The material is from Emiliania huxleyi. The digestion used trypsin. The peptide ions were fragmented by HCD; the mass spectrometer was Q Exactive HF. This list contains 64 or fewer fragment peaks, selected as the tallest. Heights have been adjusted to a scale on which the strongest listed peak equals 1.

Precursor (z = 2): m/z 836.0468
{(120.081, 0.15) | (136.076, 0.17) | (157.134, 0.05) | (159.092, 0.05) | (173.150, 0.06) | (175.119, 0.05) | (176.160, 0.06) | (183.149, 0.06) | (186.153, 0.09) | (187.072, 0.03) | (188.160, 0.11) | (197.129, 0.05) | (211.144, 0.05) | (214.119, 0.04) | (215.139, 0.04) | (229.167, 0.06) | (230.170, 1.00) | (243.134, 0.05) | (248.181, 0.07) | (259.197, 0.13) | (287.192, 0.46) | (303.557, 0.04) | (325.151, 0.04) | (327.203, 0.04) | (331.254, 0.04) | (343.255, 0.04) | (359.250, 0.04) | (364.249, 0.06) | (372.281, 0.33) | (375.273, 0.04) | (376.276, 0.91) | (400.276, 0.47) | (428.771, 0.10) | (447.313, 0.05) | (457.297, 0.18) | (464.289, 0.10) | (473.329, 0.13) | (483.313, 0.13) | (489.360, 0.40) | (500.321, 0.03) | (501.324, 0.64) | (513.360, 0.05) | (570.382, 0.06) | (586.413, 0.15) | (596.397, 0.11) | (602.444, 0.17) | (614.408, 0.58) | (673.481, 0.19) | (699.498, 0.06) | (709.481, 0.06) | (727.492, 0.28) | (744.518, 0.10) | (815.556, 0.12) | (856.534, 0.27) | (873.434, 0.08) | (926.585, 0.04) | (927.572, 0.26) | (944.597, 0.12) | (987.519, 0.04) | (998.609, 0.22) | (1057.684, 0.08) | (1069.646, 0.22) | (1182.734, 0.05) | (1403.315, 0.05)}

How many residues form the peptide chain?
12 residues in total.

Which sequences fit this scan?
(+229.16)-GLTLLEAAALIK(+229.16)
Confidence: 99%

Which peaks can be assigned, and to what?
int. LT-H2O: 197.129
int. AAA: 214.119
int. LT: 215.139
whole tag: 230.170
int. LE: 243.134
a1: 259.197
b1: 287.192
int. AAAL: 327.203
y1-NH3: 359.250
a2: 372.281
y1: 376.276
b2: 400.276
y7-NH3(2+): 464.289
a3: 473.329
b3-H2O: 483.313
y2: 489.360
b3: 501.324
a4: 586.413
b4-H2O: 596.397
y3: 602.444
b4: 614.408
y4: 673.481
a5: 699.498
b5-H2O: 709.481
b5: 727.492
y5: 744.518
y6: 815.556
b6: 856.534
y7-H2O: 926.585
b7: 927.572
y7: 944.597
b8: 998.609
y8: 1057.684
b9: 1069.646
b10: 1182.734

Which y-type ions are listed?
y1, y2, y3, y4, y5, y6, y7 and y8.

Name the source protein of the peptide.
Ribosomal protein L7/L12 oligomerisation domain-containing protein (EMIHUDRAFT_251065, R1G458), residues 72 to 83 (not unique: other genes encoding it, 1).

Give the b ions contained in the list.
b1, b2, b3, b4, b5, b6, b7, b8, b9 and b10.

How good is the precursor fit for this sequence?
theoretical_mz=836.0447; error=+2.5 ppm.